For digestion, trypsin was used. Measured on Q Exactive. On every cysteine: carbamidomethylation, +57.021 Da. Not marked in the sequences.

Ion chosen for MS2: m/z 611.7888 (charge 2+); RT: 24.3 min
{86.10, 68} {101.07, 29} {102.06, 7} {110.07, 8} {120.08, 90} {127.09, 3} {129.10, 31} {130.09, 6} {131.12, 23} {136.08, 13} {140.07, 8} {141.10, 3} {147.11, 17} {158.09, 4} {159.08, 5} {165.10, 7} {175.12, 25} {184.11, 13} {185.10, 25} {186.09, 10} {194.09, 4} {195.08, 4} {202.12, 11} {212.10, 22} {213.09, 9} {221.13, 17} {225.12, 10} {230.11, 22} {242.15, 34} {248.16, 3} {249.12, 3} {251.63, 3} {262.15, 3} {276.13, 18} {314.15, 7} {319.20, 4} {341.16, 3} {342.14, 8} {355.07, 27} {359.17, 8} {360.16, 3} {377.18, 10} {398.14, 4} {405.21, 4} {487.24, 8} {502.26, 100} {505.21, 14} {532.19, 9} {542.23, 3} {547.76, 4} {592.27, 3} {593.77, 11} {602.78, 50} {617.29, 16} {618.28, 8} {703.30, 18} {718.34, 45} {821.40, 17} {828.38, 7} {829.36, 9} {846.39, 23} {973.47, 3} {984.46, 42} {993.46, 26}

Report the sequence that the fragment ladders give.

Neutral precursor mass: 1221.563 Da, from m/z 611.7888 at charge 2+.

y ladder as read from the C-terminus, with water plus a proton (19.018) as the base:
y1 175.12: +156.10 = R
y3 405.21: +230.09 = perhaps E + T, or M + V (order unknown)
y4 502.26: +97.05 = P
y5 617.29: +115.03 = D
y6 718.34: +101.05 = T
y7 846.39: +128.05 = Q
y8 993.46: +147.07 = F
Last y -> MH+ (whole peptide): 229.11 = perhaps Q + T (order unknown)

b series, N-terminal residue first, counted from a proton (1.007):
b2 230.11: +229.10 = perhaps Q + T (order unknown)
b3 377.18: +147.07 = F

So far the sequence reads [gap 229.10]FQTDP[gap 230.09]R, with masses in place of the unread parts.

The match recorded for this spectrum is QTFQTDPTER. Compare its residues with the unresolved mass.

QT accounts for the 229.10 gap (calc. 229.106).
TE accounts for the 230.09 gap (calc. 230.090).
Whole peptide: calculated 1221.563 Da, measured 1221.563.

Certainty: secure
Matched peaks: 175.12 [y1] | 405.21 [y3] | 502.26 [y4] | 617.29 [y5] | 718.34 [y6] | 846.39 [y7] | 993.46 [y8] | 547.76 [y9++] | 230.11 [b2] | 377.18 [b3] | 158.09 [y1-NH3] | 828.38 [y7-H2O] | 829.36 [y7-NH3] | 212.10 [b2-H2O] | 359.17 [b3-H2O] | 360.16 [b3-NH3] | 703.30 [b6-H2O] | 101.07 [a1] | 202.12 [a2] | 602.78 [prec-H2O++] | 221.13 [internal TF-CO] | 249.12 [internal TF] | 276.13 [internal FQ] | 102.06 [E immonium] | 120.08 [F immonium]